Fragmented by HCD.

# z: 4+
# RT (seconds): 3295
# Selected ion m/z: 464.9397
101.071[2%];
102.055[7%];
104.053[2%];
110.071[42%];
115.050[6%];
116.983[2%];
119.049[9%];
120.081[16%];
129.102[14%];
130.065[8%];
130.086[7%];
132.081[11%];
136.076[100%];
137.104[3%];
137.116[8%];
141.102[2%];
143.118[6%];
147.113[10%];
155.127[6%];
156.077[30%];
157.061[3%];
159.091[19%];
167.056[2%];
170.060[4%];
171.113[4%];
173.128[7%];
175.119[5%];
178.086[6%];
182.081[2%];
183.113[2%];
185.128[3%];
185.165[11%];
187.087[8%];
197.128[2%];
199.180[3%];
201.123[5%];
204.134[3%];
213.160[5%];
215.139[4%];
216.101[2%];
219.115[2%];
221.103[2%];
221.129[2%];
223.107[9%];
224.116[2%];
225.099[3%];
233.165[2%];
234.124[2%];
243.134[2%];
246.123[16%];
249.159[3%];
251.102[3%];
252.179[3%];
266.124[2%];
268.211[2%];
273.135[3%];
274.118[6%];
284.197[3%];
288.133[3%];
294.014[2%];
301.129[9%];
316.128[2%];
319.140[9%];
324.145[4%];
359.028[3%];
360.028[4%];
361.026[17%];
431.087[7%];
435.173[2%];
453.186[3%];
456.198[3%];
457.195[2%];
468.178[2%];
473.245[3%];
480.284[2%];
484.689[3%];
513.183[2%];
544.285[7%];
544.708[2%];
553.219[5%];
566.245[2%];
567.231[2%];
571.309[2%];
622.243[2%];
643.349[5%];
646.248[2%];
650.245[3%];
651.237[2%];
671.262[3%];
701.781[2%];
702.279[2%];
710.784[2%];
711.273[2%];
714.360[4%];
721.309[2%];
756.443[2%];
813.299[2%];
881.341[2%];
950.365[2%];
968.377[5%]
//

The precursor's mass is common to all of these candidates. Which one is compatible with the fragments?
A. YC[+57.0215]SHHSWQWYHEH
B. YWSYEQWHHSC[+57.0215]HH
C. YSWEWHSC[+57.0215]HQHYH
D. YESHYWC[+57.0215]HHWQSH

C
Matching the b and y ions to the spectrum gives 1 for A, 2 for B, 10 for C and 1 for D.

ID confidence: high, 99%
What each peak is:
| m/z | ion |
|---|---|
| 156.077 | y1 |
| 319.140 | y2 |
| 456.198 | y3 |
| 721.309 | y5 |
| 881.341 | y6 |
| 968.377 | y7 |
| 484.689 | y7^2 |
| 553.219 | y8^2 |
| 710.784 | y10^2 |
| 251.102 | b2 |
| 301.129 | y2-H2O |
| 566.245 | y4-H2O |
| 567.231 | y4-NH3 |
| 950.365 | y7-H2O |
| 544.708 | y8-NH3^2 |
| 701.781 | y10-H2O^2 |
| 702.279 | y10-NH3^2 |
| 223.107 | a2 |
| 225.099 | internal HS |
| 246.123 | internal SW-CO |
| 266.124 | internal HQ |
| 274.118 | internal SW |
| 288.133 | internal WE-CO |
| 316.128 | internal WE |
| 324.145 | internal WH |
| 453.186 | internal EWH |
| 513.183 | internal SC[+57.0215]HQ |
| 101.071 | imm. Q |
| 102.055 | imm. E |
| 110.071 | imm. H |
| 136.076 | imm. Y |
| 159.091 | imm. W |